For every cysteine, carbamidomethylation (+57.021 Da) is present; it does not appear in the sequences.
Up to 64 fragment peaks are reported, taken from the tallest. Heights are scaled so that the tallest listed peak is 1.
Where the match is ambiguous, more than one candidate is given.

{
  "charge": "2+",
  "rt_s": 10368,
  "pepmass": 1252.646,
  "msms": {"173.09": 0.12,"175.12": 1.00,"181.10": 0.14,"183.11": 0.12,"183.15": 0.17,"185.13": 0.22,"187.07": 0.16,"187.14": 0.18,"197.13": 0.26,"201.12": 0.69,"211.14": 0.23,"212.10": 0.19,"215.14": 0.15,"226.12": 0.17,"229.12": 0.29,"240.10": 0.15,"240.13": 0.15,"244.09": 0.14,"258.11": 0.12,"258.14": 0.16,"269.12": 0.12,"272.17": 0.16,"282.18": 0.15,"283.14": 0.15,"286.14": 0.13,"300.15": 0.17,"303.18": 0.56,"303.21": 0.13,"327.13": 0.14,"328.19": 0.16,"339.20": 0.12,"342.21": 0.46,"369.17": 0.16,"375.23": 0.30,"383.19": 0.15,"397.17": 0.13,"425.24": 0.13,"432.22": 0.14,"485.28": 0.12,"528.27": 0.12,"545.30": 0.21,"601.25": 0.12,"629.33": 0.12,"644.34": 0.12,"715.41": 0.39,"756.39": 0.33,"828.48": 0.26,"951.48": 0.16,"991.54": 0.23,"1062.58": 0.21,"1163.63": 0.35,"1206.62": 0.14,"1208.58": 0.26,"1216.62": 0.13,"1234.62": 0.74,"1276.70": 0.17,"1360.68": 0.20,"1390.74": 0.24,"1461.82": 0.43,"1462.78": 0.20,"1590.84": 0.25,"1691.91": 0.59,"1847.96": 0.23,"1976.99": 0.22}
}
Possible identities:
* DLLGEEGVTEANLTAYLGIIEQR - 99%
PTMs: none; Chemical formula: C109H178N28O39; Calculated mass: 2503.2806 Da; Share of listed intensity explained: 57%; Protein match: Outer dynein arm protein 1 (ODA1, A8JF70); Location: 426-448; Species: Chlamydomonas reinhardtii
Fragment matches: y1 175.12, a2 201.12, y15 1691.91, y2 303.18, b3 342.21, y13 1461.82, y6 715.41, y10 1163.63, b2 229.12, int(LT-H2O) 197.13, y7 828.48, y14 1590.84, y12 1390.74, y17 1847.96, y8 991.54, y18 1976.99, y4 545.30, y9 1062.58, int(LT-CO) 187.14, int(LGE) 300.15, int(GE) 187.07, int(GVT) 258.14, int(EQ-H2O) 240.10, int(LT) 215.14, int(GVT-H2O) 240.13, y3 432.22, b5 528.27, int(TA) 173.09, int(EQ) 258.11

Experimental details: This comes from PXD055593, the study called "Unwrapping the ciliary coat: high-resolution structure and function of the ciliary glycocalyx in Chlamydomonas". The sample was obtained from Chlamydomonas reinhardtii. Experimental condition: strain: M32; genotype: wild type; material: isolated cilia. enzyme=trypsin. Instrument and fragmentation method: Q Exactive HF, HCD.